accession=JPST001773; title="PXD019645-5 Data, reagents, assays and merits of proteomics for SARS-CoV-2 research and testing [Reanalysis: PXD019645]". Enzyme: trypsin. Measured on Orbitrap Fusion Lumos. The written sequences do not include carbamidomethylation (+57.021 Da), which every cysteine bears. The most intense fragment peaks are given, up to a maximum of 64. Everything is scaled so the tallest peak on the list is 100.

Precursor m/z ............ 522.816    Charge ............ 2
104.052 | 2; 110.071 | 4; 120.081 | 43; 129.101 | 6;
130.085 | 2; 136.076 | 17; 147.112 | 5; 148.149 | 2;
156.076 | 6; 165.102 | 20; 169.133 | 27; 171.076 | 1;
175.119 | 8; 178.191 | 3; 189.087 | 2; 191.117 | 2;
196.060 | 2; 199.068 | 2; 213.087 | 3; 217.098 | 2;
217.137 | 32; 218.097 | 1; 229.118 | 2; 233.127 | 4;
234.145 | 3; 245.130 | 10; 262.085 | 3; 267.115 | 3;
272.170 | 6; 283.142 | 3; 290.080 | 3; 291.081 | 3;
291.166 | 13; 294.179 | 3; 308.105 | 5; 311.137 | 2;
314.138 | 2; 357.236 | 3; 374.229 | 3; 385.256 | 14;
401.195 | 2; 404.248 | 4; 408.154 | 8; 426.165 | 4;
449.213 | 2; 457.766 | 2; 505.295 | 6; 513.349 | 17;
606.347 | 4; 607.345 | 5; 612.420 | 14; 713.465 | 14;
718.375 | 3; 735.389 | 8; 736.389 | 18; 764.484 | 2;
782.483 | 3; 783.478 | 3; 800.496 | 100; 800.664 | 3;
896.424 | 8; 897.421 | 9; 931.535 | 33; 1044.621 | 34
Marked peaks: 175.119 (y1), 385.256 (y3), 513.349 (y4), 612.420 (y5), 713.465 (y6), 357.236 (y6 2+), 800.496 (y7), 931.535 (y8), 245.130 (b2), 782.483 (y7-H2O), 783.478 (y7-NH3), 217.137 (a2), 1044.621 (precursor), 171.076 (int(ST-H2O)), 189.087 (int(ST)), 104.052 (M immonium)
Leading candidate: LMSTVKPLR [0.99]
Theoretical neutral mass: 1043.6161 Da; Explained intensity: 50%; Cleavages seen: 7 of 8; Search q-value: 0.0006; Precursor neutral mass: 1043.617 Da; Residues whose order the peaks leave open: P7-L8